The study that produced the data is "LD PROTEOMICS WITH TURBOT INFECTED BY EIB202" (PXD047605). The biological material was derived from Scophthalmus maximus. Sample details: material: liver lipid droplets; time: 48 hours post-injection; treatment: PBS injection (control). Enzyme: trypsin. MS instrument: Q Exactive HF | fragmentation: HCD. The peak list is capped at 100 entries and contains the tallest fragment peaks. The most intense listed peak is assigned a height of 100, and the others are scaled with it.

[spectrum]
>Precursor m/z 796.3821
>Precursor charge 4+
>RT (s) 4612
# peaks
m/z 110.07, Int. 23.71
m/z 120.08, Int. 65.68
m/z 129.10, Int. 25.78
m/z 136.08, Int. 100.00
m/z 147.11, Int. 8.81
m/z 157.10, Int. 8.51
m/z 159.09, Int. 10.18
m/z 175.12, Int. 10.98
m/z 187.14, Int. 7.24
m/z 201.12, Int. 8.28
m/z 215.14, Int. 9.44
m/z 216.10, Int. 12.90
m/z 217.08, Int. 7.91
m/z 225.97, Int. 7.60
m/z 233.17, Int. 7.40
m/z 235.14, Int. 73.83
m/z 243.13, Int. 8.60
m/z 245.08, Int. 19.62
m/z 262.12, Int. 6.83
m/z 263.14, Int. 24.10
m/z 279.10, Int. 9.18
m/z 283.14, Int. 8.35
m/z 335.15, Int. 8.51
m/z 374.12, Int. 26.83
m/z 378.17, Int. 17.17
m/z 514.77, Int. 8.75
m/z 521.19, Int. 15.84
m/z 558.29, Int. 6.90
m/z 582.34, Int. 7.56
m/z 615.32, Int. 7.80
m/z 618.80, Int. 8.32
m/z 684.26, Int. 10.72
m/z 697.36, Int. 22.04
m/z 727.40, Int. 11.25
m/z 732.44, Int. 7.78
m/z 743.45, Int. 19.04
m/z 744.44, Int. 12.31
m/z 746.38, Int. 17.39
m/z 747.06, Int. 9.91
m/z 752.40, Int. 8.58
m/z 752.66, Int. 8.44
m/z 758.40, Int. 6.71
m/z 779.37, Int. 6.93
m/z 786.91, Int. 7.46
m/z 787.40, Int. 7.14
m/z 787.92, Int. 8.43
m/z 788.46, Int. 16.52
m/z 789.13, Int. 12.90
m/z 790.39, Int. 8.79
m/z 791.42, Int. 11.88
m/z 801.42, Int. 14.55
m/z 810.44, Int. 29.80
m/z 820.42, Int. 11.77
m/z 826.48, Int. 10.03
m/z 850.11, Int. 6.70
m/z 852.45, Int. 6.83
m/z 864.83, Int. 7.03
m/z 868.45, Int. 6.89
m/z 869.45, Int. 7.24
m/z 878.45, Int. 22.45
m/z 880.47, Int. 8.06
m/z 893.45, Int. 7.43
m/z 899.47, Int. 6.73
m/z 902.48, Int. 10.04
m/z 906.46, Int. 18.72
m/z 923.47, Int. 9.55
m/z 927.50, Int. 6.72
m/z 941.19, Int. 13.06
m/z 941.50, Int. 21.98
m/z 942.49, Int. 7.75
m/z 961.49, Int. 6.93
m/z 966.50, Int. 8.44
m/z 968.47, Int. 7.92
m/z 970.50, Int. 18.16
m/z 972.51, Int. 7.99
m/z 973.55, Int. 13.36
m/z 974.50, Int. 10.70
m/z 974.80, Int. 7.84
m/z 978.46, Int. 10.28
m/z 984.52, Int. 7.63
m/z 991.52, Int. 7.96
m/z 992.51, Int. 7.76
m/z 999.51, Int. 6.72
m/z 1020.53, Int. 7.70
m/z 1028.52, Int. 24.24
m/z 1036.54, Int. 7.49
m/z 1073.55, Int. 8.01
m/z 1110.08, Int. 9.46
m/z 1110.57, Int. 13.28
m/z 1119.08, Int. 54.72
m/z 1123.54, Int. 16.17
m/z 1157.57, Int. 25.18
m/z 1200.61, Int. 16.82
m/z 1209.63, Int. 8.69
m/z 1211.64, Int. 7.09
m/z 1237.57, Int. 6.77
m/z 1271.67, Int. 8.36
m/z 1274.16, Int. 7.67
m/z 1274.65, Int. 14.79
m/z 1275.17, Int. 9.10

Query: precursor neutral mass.
Neutral mass: 3181.499 Da; formula: (m/z − 1.00728) × 4.

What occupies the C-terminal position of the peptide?
Lysine, K.

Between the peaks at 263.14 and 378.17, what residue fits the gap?
Delta = 115.03; match: aspartate (D) (residue mass 115.03).

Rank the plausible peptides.
VYDEEFYPTVHLGNTFLESMLDQHGLK
Assignment confidence: 99%

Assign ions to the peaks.
mz,ion
110.07,Imm-H
120.08,Imm-F
129.10,y(1)-H2O
136.08,Imm-Y
147.11,y(1)
201.12,int TV
215.14,int LE-CO
216.10,int NT
217.08,int ES
235.14,a(2)
243.13,int LE
245.08,int DE
263.14,b(2)
279.10,int YD
374.12,int DEE
378.17,b(3)
514.77,y(9)++
521.19,int DEEF
582.34,y(5)
697.36,y(6)
746.38,y(20)+++
810.44,y(7)
893.45,y(16)-NH3++
923.47,y(8)-H2O
941.50,y(8)
961.49,y(17)-H2O++
970.50,y(17)++
1028.52,y(9)
1110.08,y(20)-H2O++
1110.57,y(20)-NH3++
1119.08,y(20)++
1157.57,y(10)
1200.61,y(21)++
1274.16,y(22)++
1274.65,y(22)++ iso1